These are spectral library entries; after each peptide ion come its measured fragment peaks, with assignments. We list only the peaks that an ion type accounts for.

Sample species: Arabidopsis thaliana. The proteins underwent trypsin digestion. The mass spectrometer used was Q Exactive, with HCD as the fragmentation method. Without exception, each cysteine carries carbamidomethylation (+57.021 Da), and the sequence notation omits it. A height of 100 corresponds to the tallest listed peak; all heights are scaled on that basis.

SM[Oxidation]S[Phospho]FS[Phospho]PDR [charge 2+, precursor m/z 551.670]
1) 171.076 30 <b2-64>
2) 175.119 26 <y1>
3) 235.075 52 <b2>
4) 304.097 10 <b3-98>
5) 385.648 6 <y6-98(2+)>
6) 387.199 47 <y3>
7) 402.074 9 <b3>
8) 451.165 10 <b4-98>
9) 456.221 20 <y4-98>
10) 459.165 18 <y7-98(2+)>
11) 502.681 100 <prec-98(2+)>
12) 519.670 18 <prec-64(2+)>
13) 554.199 20 <y4>
14) 603.288 22 <y5-98>
15) 618.163 10 <b5-98>
16) 701.262 8 <y5>
17) 770.287 56 <y6-98>
18) 868.265 25 <y6>
Confidence in the match: 0.99

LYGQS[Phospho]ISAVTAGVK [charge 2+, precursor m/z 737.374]
1) 173.092 10 <internal TA>
2) 186.087 8 <internal GQ>
3) 249.160 80 <a2>
4) 277.155 29 <b2>
5) 303.202 9 <y3>
6) 334.176 8 <b3>
7) 374.240 11 <y4>
8) 457.770 10 <y10-98(2+)>
9) 462.235 11 <b4>
10) 475.287 27 <y5>
11) 550.309 33 <y12-98(2+)>
12) 574.357 10 <y6>
13) 599.298 18 <y12(2+)>
14) 631.844 18 <y13-98(2+)>
15) 644.341 12 <b6-98>
16) 645.393 22 <y7>
17) 680.830 21 <y13(2+)>
18) 688.383 69 <prec-98(2+)>
19) 728.862 10 <prec-17(2+)>
20) 732.425 100 <y8>
21) 845.509 28 <y9>
22) 914.531 26 <y10-98>
23) 1012.507 27 <y10>
24) 1099.608 44 <y12-98>
25) 1197.587 42 <y12>
Confidence in the match: 0.99